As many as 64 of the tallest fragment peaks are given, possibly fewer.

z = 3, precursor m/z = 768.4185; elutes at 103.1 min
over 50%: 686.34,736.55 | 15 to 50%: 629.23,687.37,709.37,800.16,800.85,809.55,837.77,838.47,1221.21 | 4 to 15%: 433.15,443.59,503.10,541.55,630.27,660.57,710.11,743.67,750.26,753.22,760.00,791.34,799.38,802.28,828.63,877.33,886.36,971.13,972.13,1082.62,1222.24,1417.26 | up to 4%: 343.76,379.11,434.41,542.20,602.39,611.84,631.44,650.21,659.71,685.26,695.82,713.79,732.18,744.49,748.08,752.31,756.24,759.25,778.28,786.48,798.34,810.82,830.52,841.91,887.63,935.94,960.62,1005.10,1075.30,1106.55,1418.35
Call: (tmt)-M(ox)SDAQVQTDPVSIGPVGK(tmt) (high, 99%)
PTMs: a TMT 6/10/11-plex tag on the N-terminus, oxidation on M1 and a TMT 6/10/11-plex tag on K18 | Elemental formula: C93[13C]8H169N23[15N]2O33S | Calculated monoisotopic mass: 2302.2244 Da | Precursor mass error: +4.0 ppm | Cleavages seen: 11 of 17 | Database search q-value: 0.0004 | Organism: Mus musculus | Measured neutral mass: 2302.234 Da | Order not shown by the fragments: M1-A4, Q7-T8, P15-V16, G17-K18
Fragment ions:
m/z 433.15: y2 +GK(tmt)
m/z 629.23: y4 +PV
m/z 686.34: y5 +G
m/z 799.38: y6 +I
m/z 1082.62: y9 +PVS
m/z 713.79: y12++ +QTD
m/z 650.21: b4
m/z 778.28: b5 +Q
m/z 877.33: b6 +V
m/z 1106.55: b8 +QT
m/z 659.71: b10++ +DP
m/z 709.37: b11++ +V
m/z 753.22: b12++ +S
m/z 809.55: b13++ +I
m/z 837.77: b14++ +G
m/z 935.94: b16++ +PV
m/z 743.67: b12-H2O++
m/z 800.16: b13-H2O++
m/z 750.26: a5
m/z 630.27: y4 iso1
m/z 687.37: y5 iso1

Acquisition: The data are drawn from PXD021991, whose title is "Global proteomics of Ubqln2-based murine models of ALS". Species in the dataset: Homo sapiens and Mus musculus. Conditions of this sample: material: hippocampus; tmt channels: Ubqln2 knockout and wild type littermates mixed; method: TMT10-plex SPS-MS3, Orbitrap Fusion; fraction: 5. The proteins had been digested by trypsin. How were the ions fragmented? By CID. Fragment tolerance: 0.5 m/z.